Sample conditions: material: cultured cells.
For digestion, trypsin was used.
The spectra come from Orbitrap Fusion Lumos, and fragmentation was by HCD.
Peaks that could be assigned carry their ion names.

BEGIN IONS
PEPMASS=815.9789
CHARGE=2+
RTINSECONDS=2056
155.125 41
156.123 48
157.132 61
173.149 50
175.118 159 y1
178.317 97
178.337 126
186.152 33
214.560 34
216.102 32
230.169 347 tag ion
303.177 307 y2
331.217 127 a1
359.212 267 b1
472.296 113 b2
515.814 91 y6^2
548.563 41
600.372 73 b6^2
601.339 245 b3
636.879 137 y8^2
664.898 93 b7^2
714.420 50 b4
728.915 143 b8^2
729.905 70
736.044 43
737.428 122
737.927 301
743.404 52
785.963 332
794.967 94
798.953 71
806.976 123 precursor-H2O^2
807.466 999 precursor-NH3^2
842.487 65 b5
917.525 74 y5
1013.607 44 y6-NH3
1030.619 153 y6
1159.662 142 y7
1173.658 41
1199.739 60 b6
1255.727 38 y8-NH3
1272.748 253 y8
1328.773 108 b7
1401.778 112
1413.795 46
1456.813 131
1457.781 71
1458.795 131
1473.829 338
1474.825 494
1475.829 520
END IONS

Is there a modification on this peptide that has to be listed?
Yes, specifically a TMT 6/10/11-plex tag on the N-terminus and a TMT 6/10/11-plex tag on K6.

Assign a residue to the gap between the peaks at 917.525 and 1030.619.
Gap: 113.094 | Match: leucine or isoleucine (L/I) | Residue mass: 113.084

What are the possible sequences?
[TMT6plex]-ELELQK[TMT6plex]EQR (confidence 0.99)

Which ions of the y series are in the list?
y1, y2, y5, y6, y7 and y8.

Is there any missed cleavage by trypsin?
1: after K6.

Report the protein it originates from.
Spectrin alpha chain, non-erythrocytic 1 (SPTAN1, Q13813), residues 2190 to 2198.

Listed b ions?
b1, b2, b3, b4, b5, b6, b7 and b8.